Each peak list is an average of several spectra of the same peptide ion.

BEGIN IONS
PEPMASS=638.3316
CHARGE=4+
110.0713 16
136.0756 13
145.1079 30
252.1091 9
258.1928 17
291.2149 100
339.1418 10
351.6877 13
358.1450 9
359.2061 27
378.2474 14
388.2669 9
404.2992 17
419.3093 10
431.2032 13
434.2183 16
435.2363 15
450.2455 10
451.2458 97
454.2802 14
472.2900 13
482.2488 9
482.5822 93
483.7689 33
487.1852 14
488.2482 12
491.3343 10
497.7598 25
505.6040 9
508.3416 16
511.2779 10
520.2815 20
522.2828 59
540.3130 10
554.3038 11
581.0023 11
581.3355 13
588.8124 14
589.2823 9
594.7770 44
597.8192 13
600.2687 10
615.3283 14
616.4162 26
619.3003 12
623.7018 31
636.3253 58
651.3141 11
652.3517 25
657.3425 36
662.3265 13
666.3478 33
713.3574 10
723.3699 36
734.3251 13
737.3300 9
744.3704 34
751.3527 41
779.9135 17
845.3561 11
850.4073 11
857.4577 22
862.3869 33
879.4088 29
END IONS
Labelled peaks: 291.21 is y1 +K[+144.1021] | 451.25 is y2 +C[+57.0215] | 522.28 is y3 +A | 636.33 is y4 +N | 751.35 is y5 +D | 879.41 is y6 +Q | 258.19 is b1 +[+144.1021]-I | 615.33 is b4 +PME | 744.37 is b5 +E | 857.46 is b6 +L | 497.76 is b7++ +H | 554.30 is b8++ +L | 597.82 is b9++ +S | 666.35 is b10++ +H | 723.37 is b11++ +N | 482.58 is b11+++ | 779.91 is b12++ +L | 520.28 is b12+++ | 434.22 is y2-NH3 | 619.30 is y4-NH3 | 734.33 is y5-NH3 | 862.39 is y6-NH3 | 431.20 is y6-H2O++ | 713.36 is y11-H2O++ | 588.81 is b9-H2O++ | 657.34 is b10-H2O++ | 252.11 is HN internal | 339.14 is SHN internal | 358.15 is PME internal | 487.19 is PMEE internal | 600.27 is PMEEL internal | 737.33 is PMEELH internal | 110.07 is imm(H) | 145.11 is whole tag
Top hit: [+144.1021]-IPMEELHLSHNLIQDNAC[+57.0215]K[+144.1021] [near certain, 99%]
Mods: an iTRAQ 4-plex tag on the N-terminus, carbamidomethylation on C18 and an iTRAQ 4-plex tag on K19 | Chemical formula: C104[13C]6H180N30[15N]2O33S2 | Residues whose order the peaks leave open: P2-E4

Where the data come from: The biological source of the sample is Plasmodium falciparum. Fragmented using HCD.